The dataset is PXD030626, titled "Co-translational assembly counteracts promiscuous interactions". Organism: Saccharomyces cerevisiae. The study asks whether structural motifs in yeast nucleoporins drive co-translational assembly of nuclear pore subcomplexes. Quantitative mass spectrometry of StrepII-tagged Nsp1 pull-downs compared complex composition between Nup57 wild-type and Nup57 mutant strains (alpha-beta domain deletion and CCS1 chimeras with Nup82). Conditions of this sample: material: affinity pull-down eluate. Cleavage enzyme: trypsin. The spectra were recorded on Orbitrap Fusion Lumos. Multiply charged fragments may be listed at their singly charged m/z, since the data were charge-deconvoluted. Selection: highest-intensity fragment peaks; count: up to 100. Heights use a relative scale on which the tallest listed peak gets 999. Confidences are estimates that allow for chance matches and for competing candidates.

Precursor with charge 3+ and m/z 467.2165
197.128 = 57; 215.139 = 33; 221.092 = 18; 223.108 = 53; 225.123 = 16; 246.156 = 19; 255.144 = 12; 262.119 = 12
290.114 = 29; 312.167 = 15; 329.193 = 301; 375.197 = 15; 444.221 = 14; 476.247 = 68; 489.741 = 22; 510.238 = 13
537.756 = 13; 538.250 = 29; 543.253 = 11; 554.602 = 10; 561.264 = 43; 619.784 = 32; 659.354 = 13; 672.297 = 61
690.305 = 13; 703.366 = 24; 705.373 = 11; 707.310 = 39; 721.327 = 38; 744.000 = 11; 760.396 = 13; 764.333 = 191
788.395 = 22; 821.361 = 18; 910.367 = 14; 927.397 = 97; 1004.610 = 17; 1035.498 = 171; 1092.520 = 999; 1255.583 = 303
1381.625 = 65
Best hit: GSYGGSR[+14.0157]GGYDGPR
Confidence: very likely
Not ruled out: none close
PTMs: methylation on R7; Formula: C58H86N20O21; Monoisotopic mass: 1398.6276 Da; Precursor error: +0.0 ppm; Organism: Saccharomyces cerevisiae
Assigned peaks: 221.092 (internal YG), 255.144 (y(2)-NH3), 290.114 (b(3)-H2O), 312.167 (y(3)-NH3), 329.193 (y(3)), 444.221 (y(4)), 489.741 (y(9)^2), 537.756 (y(11)-H2O^2), 538.250 (y(11)-NH3^2), 619.784 (y(12)-NH3^2), 721.327 (y(7)), 1035.498 (y(10)), 1092.520 (y(11)), 1255.583 (y(12))